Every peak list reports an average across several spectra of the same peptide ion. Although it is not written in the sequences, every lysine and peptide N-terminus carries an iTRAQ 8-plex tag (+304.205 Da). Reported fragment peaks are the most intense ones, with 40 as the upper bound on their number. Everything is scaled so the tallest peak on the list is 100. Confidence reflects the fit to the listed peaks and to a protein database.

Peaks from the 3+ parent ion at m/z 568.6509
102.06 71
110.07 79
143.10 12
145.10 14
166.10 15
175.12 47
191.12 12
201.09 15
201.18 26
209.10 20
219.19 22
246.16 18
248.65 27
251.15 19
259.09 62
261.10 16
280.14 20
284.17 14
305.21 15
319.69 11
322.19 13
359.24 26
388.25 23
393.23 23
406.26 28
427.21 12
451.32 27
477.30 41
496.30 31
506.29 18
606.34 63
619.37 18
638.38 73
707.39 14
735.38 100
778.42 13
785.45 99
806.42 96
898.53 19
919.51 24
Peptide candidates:
- TAEEAIFAAHLAR: very high
Chemical formula: C69[13C]7H122N21[15N]O22
Calculated mass: 1702.9309 Da
Source protein: Thiazole synthase (thiG, P30139)
Protein's organism: Escherichia coli
Marked peaks:
b4 735.38
y7 785.45
b5 806.42
H immonium 110.07
y6 638.38
E immonium 102.06
b3 606.34
internal EE 259.09
y1 175.12
b2 477.30
y4 496.30
b1 406.26
y4++ 248.65
y3 359.24
b6 919.51
y7++ 393.23
internal AAH 280.14
internal AH 209.10
internal HL 251.15
y8 898.53
y2 246.16
internal AE 201.09
tag ion 305.21
a4 707.39
y5++ 284.17
a5 778.42
internal AHL 322.19
internal FAAH 427.21
y6++ 319.69

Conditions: The sample derives from Escherichia coli. Fragmentation: HCD.